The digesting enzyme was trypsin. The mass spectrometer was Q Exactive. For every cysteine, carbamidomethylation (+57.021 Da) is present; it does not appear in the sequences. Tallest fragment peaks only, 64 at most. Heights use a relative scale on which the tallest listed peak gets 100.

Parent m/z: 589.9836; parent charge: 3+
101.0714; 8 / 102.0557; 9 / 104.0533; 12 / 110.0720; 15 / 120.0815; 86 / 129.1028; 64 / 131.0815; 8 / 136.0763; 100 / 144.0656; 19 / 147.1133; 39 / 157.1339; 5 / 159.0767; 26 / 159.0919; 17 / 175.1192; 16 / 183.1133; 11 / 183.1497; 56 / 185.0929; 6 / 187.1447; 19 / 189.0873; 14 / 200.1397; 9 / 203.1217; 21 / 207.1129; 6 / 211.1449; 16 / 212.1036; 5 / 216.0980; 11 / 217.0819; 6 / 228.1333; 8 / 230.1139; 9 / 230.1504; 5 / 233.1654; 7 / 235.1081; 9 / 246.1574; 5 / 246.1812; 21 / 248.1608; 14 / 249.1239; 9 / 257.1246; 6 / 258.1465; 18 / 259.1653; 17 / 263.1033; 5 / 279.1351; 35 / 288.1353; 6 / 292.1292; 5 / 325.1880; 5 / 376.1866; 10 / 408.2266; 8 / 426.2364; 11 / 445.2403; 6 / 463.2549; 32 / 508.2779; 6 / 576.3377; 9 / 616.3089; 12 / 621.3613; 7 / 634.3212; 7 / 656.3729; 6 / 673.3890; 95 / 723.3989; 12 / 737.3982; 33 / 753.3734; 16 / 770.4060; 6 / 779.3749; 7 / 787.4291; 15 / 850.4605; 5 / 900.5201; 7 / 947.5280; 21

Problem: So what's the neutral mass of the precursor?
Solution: (m/z − 1.00728) × 3 = 1766.929 Da.

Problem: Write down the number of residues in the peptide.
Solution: The peptide is 17 residues long.

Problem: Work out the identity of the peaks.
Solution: 120.0815 = imm(F) | 129.1028 = y1-H2O | 131.0815 = a2 | 136.0763 = imm(Y) | 147.1133 = y1 | 159.0767 = b2 | 183.1497 = int PL-CO | 200.1397 = int IN-CO | 207.1129 = int AY-CO | 211.1449 = int PL | 212.1036 = int NP | 216.0980 = int TN | 228.1333 = int IN | 230.1139 = int TGA | 230.1504 = a3 | 235.1081 = int AY | 248.1608 = y2 | 249.1239 = int FT | 258.1465 = b3 | 292.1292 = int GAY | 325.1880 = int INP | 426.2364 = int NPLT | 445.2403 = y4-H2O | 463.2549 = y4 | 576.3377 = y5 | 616.3089 = b7-H2O | 634.3212 = b7 | 673.3890 = y6 | 770.4060 = y7-NH3 | 779.3749 = b8-H2O | 787.4291 = y7 | 900.5201 = y8

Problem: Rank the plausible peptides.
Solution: TGVFTGAYAINPLTNTK
Estimated probability: 99%

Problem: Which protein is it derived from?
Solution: Leucine--tRNA ligase (leuS, A0AAE6M7K1, Treponema phagedenis), residues 317 to 333.

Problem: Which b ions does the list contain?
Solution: b2, b3 and b7.

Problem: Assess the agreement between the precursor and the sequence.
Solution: Against the calculated m/z of 589.9807, the error is +4.9 ppm.

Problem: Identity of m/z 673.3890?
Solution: Ion: y6. m/z: 673.3890. Corresponds to the last 6 residues (PLTNTK), charge 1+.